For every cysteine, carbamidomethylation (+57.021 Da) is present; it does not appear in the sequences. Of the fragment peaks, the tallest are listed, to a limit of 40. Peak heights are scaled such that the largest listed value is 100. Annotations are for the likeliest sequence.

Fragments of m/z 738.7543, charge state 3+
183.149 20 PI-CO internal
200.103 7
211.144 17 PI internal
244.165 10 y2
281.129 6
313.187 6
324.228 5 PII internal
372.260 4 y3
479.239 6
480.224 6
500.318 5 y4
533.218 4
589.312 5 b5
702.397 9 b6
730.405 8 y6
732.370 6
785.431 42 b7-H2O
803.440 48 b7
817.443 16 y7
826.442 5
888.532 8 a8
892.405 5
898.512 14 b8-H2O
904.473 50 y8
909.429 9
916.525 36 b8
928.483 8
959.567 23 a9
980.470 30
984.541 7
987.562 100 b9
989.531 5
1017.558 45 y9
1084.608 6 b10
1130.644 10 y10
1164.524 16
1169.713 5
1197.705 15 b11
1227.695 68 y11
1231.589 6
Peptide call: RPSTFLTLAPIISSTEQKPK
Probability: 0.99
Mods: none; Explained intensity: 80%; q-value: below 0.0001; Organism: Sordaria macrospora; Neutral mass: 2213.241 Da; Order not shown by the fragments: R1-F5, T15-E16, P19-K20

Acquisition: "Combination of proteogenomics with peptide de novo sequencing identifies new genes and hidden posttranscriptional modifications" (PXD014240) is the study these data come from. Source species: Sordaria macrospora. Sample details: strain: R19027 (wild type); genotype: wild type; genome: PRJNA391581; material: mycelium; time: 7 days; medium: BMM liquid medium; method: trypsin digestion, pH 8. Protein digestion was performed with trypsin.